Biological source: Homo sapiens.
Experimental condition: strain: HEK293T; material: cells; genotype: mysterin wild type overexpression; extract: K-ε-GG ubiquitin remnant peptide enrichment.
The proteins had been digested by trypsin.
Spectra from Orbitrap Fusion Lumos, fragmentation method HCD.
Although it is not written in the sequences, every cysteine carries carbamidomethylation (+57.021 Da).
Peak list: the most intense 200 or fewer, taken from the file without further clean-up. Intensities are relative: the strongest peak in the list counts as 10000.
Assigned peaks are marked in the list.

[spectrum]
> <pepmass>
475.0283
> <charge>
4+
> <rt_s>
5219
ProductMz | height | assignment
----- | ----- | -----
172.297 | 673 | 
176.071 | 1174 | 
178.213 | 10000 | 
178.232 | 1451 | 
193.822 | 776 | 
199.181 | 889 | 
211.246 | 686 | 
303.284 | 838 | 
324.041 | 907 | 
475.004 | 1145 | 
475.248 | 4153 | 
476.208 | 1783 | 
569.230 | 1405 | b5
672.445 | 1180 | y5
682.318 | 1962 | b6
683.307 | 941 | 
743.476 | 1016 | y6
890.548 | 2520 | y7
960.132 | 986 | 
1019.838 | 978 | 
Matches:
- SHTDQLVLIFAGK(gg)ILK 0.85
- other 0.15
Formula: C87H145N23O24
Calculated monoisotopic mass: 1896.0833 Da
Backbone bonds with an ion: 5 of 15
Source protein: Ubiquilin-1 (UBQLN1, Q9UMX0)
Observed mass: 1896.084 Da
Order not shown by the fragments: S1-Q5, V7-I9, G12-K16